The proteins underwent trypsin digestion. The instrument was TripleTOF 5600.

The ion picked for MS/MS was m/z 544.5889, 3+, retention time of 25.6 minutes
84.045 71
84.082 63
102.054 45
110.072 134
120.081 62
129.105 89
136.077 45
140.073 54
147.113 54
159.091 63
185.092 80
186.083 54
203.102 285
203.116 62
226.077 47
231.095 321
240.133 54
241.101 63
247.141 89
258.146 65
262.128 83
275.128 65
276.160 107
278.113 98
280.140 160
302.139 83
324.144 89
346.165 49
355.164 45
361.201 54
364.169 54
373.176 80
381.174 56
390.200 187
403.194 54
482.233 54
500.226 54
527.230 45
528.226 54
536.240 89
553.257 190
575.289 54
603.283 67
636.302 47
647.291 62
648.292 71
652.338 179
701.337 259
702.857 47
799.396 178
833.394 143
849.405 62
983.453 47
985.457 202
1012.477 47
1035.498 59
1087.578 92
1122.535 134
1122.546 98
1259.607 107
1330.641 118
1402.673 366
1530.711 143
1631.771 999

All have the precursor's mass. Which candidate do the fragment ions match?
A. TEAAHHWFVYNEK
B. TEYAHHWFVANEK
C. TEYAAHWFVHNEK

Option A, TEAAHHWFVYNEK. b and y ions with a match: 18 for A, 6 for B and 8 for C.

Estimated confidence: secure, 99%
Identified fragments: y1 (147.113); y2 (276.160); y3 (390.200); y4 (553.257); y5 (652.338); y6 (799.396); y7 (985.457); y8 (1122.535); y9 (1259.607); y10 (1330.641); y11^2 (701.337); y12 (1530.711); b2 (231.095); b3 (302.139); b4 (373.176); b6 (647.291); b6^2 (324.144); b7 (833.394); y1-H2O (129.105); y2-H2O (258.146); y4-NH3 (536.240); b4-H2O (355.164); a2 (203.102); precursor (1631.771); int FV (247.141); int HH (275.128); int YN (278.113); int AAH (280.140); int AHH (346.165); imm. E-H2O (84.045); imm. K-NH3 (84.082); imm. E (102.054); imm. H (110.072); imm. F (120.081); imm. Y (136.077); imm. W (159.091)